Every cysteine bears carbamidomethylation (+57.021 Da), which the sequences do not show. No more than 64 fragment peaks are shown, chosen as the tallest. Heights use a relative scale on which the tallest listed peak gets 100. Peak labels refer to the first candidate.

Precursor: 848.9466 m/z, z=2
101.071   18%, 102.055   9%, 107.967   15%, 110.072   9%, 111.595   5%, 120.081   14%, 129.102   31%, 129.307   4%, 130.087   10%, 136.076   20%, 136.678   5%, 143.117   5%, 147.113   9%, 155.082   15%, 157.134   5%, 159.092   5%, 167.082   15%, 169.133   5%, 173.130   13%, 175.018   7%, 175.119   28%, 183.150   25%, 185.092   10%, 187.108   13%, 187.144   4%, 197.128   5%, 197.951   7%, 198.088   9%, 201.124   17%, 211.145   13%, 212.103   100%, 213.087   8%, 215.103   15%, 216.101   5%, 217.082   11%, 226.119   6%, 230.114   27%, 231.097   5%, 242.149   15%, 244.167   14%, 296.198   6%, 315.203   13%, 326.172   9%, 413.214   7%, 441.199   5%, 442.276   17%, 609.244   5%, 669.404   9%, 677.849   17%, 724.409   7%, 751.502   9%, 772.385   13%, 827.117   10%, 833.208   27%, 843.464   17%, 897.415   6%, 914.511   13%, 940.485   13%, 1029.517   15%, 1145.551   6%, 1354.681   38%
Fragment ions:
mz,ion
175.119,y1
669.404,y6
843.464,y8
914.511,y9
1029.517,y10
1354.681,y13
677.849,y13(2+)
230.114,b3
212.103,b3-H2O
326.172,int. PLD
441.199,int. PLDD
101.071,immonium Q
Call: ASAIPLDDASSGPIQVR - 90%
Modifications: none; Chemical formula: C72H121N21O26; Error: -0.3 ppm; Intensity explained: 36%; From protein: 3'-5' exoribonuclease HELZ2 (HELZ2, Q9BYK8); Residues: 1389-1405; Species: Homo sapiens

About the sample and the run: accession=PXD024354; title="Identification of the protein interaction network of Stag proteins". Organism of origin: Homo sapiens. Proteins were proteolysed with trypsin. The instrument used was Q Exactive. Fragment peaks have been charge-reduced to 1+ wherever their charge could be determined.